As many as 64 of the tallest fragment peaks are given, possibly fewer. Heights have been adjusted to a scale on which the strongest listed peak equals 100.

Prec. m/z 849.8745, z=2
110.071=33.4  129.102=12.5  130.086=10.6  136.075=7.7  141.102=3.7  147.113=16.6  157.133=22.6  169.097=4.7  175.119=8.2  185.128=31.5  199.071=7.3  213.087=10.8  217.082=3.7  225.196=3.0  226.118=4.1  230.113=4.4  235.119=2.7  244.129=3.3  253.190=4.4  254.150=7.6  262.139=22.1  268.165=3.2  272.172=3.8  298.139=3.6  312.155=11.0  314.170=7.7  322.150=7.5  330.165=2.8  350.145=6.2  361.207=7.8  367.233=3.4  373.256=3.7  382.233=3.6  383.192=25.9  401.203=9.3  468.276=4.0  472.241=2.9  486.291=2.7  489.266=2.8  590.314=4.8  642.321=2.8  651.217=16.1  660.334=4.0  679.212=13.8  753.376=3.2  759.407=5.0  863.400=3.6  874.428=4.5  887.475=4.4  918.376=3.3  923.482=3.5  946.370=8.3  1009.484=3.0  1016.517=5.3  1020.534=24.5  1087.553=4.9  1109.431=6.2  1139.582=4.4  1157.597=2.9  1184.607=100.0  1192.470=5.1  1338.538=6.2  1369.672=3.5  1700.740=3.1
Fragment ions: y1 (147.113), y2 (262.139), y3 (361.207), y4 (489.266), y5 (590.314), y6 (753.376), y8 (923.482), y9 (1020.534), y10 (1157.597), y12 (1369.672), b6 (679.212), b9 (946.370), b10 (1109.431), b12 (1338.538), y1-H2O (129.102), y1-NH3 (130.086), y2-H2O (244.129), y4-NH3 (472.241), y10-H2O (1139.582), b11-H2O (1192.470), a6 (651.217), a9 (918.376), int. PGL (268.165), int. PDH (350.145), int. PGLYTQ (660.334), immonium H (110.071), immonium Y (136.075)
Putative peptide: C[Pyro-carbamidomethyl]GEPDHPGLYTQVDK
Confidence: fair
Alternative assignments: none

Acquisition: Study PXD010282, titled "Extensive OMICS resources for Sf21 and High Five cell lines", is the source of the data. Organisms in this study: Spodoptera frugiperda and Trichoplusia ni. The protease here was trypsin. Processing: isotope clusters collapsed and converted to charge 1; other peaks left as measured.